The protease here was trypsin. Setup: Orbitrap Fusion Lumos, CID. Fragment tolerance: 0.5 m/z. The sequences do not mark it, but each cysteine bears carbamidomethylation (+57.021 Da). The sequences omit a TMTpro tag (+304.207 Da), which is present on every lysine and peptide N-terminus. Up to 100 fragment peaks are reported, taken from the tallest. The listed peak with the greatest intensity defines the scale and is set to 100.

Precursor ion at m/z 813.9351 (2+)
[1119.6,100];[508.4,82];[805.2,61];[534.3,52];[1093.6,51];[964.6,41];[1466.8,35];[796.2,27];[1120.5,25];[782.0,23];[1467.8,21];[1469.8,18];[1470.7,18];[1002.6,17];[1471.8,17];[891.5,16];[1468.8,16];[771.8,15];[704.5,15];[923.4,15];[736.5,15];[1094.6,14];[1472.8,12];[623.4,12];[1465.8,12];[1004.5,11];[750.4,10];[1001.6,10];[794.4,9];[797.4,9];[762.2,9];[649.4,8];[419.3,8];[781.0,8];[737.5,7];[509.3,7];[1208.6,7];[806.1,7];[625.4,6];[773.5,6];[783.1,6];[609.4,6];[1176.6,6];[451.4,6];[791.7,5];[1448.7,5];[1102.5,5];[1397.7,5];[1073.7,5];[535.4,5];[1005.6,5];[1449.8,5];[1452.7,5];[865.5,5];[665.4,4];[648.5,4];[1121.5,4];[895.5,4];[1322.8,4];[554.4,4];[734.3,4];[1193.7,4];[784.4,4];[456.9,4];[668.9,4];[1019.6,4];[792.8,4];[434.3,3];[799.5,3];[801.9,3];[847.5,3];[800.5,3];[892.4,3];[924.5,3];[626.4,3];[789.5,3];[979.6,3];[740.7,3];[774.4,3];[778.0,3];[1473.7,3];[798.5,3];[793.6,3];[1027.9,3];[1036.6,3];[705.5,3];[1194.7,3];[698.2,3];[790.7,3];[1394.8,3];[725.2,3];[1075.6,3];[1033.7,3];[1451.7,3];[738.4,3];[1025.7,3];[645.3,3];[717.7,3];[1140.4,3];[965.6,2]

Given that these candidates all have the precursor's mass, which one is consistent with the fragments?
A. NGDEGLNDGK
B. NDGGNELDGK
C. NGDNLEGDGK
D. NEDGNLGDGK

Select B (NDGGNELDGK).

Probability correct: 99%
Marked peaks:
419.3 b1
434.3 y1-17
451.4 y1
508.4 y2
509.3 y2+i
534.3 b2
535.4 b2+i
623.4 y3
648.5 b4
736.5 y4
737.5 y4+i
805.2 precursor-18^2
847.5 y5-18
865.5 y5
891.5 b6
892.4 b6+i
979.6 y6
1004.5 b7
1005.6 b7+i
1019.6 y7-17
1036.6 y7
1075.6 y8-18
1093.6 y8
1094.6 y8+i
1102.5 b8-17
1119.6 b8
1120.5 b8+i
1176.6 b9
1208.6 y9